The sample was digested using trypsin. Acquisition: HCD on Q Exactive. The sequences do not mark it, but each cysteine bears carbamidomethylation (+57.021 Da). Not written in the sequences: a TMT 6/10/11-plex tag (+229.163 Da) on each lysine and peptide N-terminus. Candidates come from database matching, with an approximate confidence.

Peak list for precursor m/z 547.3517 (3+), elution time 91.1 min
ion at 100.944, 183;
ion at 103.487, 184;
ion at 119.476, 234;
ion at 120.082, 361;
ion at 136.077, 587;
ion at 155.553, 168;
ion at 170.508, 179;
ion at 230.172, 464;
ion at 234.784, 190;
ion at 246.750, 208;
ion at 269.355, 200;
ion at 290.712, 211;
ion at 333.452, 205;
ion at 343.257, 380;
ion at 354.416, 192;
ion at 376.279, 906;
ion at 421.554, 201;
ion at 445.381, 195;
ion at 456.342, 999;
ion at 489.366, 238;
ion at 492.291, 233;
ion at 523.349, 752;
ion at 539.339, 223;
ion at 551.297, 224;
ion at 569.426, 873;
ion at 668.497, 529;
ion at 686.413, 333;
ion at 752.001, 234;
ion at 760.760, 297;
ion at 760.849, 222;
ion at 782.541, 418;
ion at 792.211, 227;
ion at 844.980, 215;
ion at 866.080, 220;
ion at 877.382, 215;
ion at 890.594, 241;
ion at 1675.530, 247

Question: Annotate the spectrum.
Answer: 376.279: y1, 523.349: y2, 686.413: y3, 343.257: b1, 456.342: b2, 569.426: b3, 668.497: b4, 782.541: b5, 120.082: F immonium, 136.077: Y immonium, 230.172: cleaved tag

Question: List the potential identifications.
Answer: LILVNATYFK
Probability correct: 0.99
Alternatives: -

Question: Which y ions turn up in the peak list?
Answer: y1, y2 and y3.

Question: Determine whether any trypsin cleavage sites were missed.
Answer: No, none.

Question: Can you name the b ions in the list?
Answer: b1, b2, b3, b4 and b5.

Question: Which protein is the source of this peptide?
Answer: Serine (or cysteine) peptidase inhibitor, clade B, member 6e (Serpinb6e, I7HJI3, Mus musculus), residues 214 to 223.